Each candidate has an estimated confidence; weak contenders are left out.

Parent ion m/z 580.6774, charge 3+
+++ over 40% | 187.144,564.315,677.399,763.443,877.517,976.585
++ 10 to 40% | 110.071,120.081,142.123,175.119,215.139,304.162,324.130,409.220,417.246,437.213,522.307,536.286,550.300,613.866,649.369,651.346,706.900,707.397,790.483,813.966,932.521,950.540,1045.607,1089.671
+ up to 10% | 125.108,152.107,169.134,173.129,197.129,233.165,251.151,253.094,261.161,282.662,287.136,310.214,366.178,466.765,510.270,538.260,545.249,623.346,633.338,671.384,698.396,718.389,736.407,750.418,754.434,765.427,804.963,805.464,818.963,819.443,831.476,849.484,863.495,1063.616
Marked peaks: 175.119 -> y1 +R | 304.162 -> y2 +E | 417.246 -> y3 +I | 564.315 -> y4 +F | 282.662 -> y4^2+ | 677.399 -> y5 +L | 790.483 -> y6 +L | 877.517 -> y7 +S | 976.585 -> y8 +V | 1089.671 -> y9 +L | 613.866 -> y10^2+ +H | 671.384 -> y11^2+ +D | 706.900 -> y12^2+ +A | 763.443 -> y13^2+ +I | 813.966 -> y14^2+ +T | 215.139 -> b2 +LT | 651.346 -> b6 | 863.495 -> b8 +LV | 950.540 -> b9 +S | 1063.616 -> b10 +L | 287.136 -> y2-17 | 754.434 -> y13-18^2+ | 804.963 -> y14-18^2+ | 197.129 -> b2-18 | 310.214 -> b3-18 | 633.338 -> b6-18 | 932.521 -> b9-18 | 466.765 -> b9-18^2+ | 1045.607 -> b10-18 | 187.144 -> a2 | 233.165 -> internal-LF-28 | 251.151 -> internal-HL | 253.094 -> internal-DH | 261.161 -> internal-LF | 324.130 -> internal-ADH | 366.178 -> internal-DHL | 437.213 -> internal-IADH | 110.071 -> immonium H | 120.081 -> immonium F | 707.397 -> y12^2+ iso1 | 805.464 -> y14-18^2+ iso1
Top hit: LTIADHLVSLLFIER (confidence 0.99)
Mods: none
Chemical formula: C81H134N20O22
Precursor error: +7.0 ppm
Bonds covered: 14 of 14
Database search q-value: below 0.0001
Measured neutral mass: 1739.010 Da
Order taken from the database: none

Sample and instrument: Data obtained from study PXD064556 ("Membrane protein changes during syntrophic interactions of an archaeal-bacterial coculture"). Species in the dataset: Nitratidesulfovibrio vulgaris str. Hildenborough and Methanococcus maripaludis S2. Conditions of this sample: treatment: monoculture; material: whole cells; medium: CCMA medium, anaerobic, 37 °C; time: stationary phase. Protein digestion was performed with trypsin. Peptides were fragmented with HCD and the spectra were recorded on Orbitrap Exploris 480.